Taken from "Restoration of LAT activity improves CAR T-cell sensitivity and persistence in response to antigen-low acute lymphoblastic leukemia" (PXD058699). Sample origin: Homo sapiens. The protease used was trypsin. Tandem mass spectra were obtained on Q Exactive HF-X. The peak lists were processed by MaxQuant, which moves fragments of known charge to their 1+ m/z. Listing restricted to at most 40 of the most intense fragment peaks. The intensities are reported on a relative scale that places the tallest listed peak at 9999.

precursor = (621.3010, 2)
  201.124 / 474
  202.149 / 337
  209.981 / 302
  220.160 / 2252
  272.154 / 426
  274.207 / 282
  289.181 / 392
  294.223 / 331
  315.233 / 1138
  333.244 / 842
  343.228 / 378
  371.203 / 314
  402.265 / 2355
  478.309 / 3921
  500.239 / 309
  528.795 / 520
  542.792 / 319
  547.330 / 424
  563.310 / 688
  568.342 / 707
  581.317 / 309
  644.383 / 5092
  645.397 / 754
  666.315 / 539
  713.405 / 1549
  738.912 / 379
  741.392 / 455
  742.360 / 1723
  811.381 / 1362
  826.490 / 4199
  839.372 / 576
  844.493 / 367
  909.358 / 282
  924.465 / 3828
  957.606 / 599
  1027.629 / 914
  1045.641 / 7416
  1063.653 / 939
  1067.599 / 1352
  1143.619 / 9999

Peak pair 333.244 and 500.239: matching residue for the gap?
It works out to 166.995, which fits serine (S) with phosphorylation (residue mass 166.998).

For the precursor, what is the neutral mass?
1240.587 Da, which is the difference m/z − 1.00728 multiplied by 2.

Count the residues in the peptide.
Residues: 10.

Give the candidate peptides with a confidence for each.
SK(+4.03)LS(+79.97)PS(+79.97)PSLR(+6.02) [99%]

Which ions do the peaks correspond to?
* 294.223 = y2
* 478.309 = y4
* 742.360 = y6
* 909.358 = y7
* 220.160 = b2
* 333.244 = b3
* 500.239 = b4
* 547.330 = y5-98
* 644.383 = y6-98
* 811.381 = y7-98
* 924.465 = y8-98
* 528.795 = y9-98^2
* 202.149 = b2-18
* 315.233 = b3-18
* 402.265 = b4-98
* 666.315 = b6-98
* 201.124 = internal SL

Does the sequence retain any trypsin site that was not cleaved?
Missed sites: 0.